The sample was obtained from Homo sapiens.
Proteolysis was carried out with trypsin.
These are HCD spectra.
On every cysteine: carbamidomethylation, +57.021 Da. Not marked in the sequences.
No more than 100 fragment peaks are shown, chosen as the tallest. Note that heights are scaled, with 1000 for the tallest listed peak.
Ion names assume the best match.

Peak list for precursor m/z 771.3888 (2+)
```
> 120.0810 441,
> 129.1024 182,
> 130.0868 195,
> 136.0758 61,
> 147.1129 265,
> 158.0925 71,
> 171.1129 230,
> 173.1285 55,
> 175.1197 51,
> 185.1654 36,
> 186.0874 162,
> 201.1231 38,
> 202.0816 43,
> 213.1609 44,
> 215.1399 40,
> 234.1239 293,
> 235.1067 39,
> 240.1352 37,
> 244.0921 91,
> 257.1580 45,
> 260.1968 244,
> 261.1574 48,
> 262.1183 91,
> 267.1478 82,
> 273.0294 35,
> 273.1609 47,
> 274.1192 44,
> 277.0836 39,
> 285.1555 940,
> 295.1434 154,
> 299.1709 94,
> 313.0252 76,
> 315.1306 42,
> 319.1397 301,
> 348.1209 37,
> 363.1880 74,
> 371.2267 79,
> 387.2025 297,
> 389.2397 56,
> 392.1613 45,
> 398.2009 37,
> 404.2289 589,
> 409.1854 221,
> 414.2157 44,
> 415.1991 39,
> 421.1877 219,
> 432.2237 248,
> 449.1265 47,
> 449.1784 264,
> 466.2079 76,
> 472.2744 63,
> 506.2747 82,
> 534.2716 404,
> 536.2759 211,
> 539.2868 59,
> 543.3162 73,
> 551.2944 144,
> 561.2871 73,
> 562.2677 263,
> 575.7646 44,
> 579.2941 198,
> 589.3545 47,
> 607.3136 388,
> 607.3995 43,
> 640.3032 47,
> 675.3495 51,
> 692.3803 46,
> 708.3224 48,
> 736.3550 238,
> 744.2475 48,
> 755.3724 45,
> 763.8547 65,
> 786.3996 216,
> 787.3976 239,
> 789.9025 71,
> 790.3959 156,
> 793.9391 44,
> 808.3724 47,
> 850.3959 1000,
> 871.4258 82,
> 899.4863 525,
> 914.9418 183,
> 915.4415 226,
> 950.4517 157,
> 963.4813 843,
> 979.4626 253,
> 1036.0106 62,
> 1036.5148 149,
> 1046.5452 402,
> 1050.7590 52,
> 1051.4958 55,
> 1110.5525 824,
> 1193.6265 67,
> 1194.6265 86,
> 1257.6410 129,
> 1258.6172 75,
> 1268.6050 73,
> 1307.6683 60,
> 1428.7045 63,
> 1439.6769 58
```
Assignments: immonium F 120.08; y1-H2O 129.10; y1-NH3 130.09; y1 147.11; b2 171.11; internal NF-CO 234.12; internal NE 244.09; a3 257.16; y2 260.20; internal NF 262.12; b3-H2O 267.15; internal M(+15.99)E 277.08; b3 285.16; internal FF 295.14; internal NEA 315.13; internal GNF 319.14; internal EAM(+15.99) 348.12; y3-H2O 371.23; y3 389.24; a4 404.23; internal NFF 409.19; b4-H2O 414.22; b4-NH3 415.20; b4 432.22; internal GNFF 466.21; y4-CH4SO 472.27; y4 536.28; y5-CH4SO 543.32; a5 551.29; b5-H2O 561.29; b5-NH3 562.27; b5 579.29; y5 607.31; b6-NH3 675.35; b6 692.38; y6 736.36; y7-CH4SO 786.40; y7 850.40; y8-CH4SO 899.49; y8 963.48; y9 1110.55; y10-CH4SO 1193.63; y10-CH4SO isotope 1194.63; y11-CH4SO 1307.67
Candidates, best first:
1. LGNFFINEAM(+15.99)ELK: almost certain, 99%
Mods: oxidation on M10
Chemical formula: C70H108N16O21S
Calculated mass: 1540.7596 Da
Mass error: +2.3 ppm
Intensity explained: 65%
Source protein: Serine/threonine-protein kinase PLK2 (PLK2, Q9NYY3)
Residues: 208-220
Organism: Homo sapiens
Observed mass: 1540.763 Da
Order taken from the database: L1-G2